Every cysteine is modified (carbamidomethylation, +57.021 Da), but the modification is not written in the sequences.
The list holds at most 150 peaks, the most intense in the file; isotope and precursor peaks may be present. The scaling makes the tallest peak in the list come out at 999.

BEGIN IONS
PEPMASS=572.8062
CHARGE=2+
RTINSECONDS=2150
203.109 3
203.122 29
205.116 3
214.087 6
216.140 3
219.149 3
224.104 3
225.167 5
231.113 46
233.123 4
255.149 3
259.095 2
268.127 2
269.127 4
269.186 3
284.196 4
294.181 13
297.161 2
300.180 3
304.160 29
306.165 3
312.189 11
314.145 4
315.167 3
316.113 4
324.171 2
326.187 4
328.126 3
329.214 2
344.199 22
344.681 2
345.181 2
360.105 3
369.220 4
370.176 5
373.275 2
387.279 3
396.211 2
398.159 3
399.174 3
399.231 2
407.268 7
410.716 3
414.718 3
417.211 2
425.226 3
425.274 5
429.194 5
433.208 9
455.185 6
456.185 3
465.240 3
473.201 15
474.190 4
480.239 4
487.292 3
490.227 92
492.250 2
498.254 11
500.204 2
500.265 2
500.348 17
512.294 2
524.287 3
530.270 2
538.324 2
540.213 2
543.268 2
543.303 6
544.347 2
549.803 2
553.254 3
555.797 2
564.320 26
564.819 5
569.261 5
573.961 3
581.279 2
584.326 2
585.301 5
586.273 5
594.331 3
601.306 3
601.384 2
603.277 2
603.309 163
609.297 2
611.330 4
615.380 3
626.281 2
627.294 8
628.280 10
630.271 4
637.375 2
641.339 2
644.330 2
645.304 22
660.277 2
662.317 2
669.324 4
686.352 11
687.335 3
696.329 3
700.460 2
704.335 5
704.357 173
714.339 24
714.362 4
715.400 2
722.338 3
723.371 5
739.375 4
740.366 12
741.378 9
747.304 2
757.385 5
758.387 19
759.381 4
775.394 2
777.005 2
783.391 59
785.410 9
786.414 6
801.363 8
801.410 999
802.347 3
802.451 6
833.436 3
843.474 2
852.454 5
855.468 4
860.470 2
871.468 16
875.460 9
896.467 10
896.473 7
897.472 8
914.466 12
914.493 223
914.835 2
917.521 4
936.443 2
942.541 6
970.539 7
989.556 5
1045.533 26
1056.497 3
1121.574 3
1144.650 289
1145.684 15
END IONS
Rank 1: VMLPTLGEER 0.99
PTMs: none
Mass error: +1.8 ppm
Backbone bonds with an ion: 8 of 9
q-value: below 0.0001
Protein: Lysine--tRNA ligase (lysS, B8GXH3)
Position in protein: 200-209
Measured neutral mass: 1143.598 Da
Assigned peaks: 203.122 is a2; 231.113 is b2; 294.181 is internal-LPT-H2O; 304.160 is y2; 312.189 is internal-LPT; 316.113 is internal-GEE; 326.187 is b3-H2O; 344.199 is b3; 425.274 is internal-LPTL; 429.194 is internal-LGEE; 433.208 is y3; 473.201 is y4-NH3; 490.227 is y4; 498.254 is internal-PTLGE; 524.287 is b5-H2O; 585.301 is y5-H2O; 603.309 is y5; 627.294 is internal-PTLGEE; 637.375 is b6-H2O; 686.352 is y6-H2O; 687.335 is y6-NH3; 704.357 is y6; 783.391 is y7-H2O; 801.410 is y7; 914.493 is y8; 1045.533 is y9

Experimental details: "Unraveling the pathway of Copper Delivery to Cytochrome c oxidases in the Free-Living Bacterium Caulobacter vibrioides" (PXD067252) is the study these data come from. The sample originates from Caulobacter vibrioides NA1000. Conditions of this sample: strain: NA1000; material: whole cells. Digestion was done with trypsin. The mass spectrometer was timsTOF Pro.